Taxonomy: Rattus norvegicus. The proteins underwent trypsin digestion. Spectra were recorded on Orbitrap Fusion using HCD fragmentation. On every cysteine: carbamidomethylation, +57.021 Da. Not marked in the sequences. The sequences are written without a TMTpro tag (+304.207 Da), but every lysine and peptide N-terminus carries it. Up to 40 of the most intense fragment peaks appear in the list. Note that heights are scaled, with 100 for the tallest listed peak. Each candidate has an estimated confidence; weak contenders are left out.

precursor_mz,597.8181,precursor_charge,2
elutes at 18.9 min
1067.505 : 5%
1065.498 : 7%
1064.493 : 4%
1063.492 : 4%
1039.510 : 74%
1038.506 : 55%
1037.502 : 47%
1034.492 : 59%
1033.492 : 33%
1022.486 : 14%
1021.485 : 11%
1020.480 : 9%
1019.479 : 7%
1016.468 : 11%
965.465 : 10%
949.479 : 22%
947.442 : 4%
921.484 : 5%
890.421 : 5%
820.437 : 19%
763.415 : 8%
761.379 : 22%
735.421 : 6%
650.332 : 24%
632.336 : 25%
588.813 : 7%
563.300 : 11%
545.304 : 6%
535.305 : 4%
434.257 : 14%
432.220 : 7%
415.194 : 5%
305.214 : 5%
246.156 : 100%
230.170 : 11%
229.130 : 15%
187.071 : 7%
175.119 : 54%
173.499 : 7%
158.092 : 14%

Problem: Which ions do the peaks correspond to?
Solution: 175.12 = y1 +R, 246.16 = y2 +A, 432.22 = y4 +GE, 545.30 = y5 +L, 632.34 = y6 +S, 761.38 = y7 +E, 434.26 = b1 +E, 563.30 = b2 +E, 650.33 = b3 +S, 763.42 = b4 +L, 820.44 = b5 +G, 949.48 = b6 +E, 158.09 = y1-NH3, 229.13 = y2-NH3, 415.19 = y4-NH3, 535.31 = a2, 735.42 = a4, 921.48 = a6, 588.81 = parent-H2O++, 187.07 = internal GE, 305.21 = intact tag

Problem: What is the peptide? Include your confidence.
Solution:
* EESLGEAR: high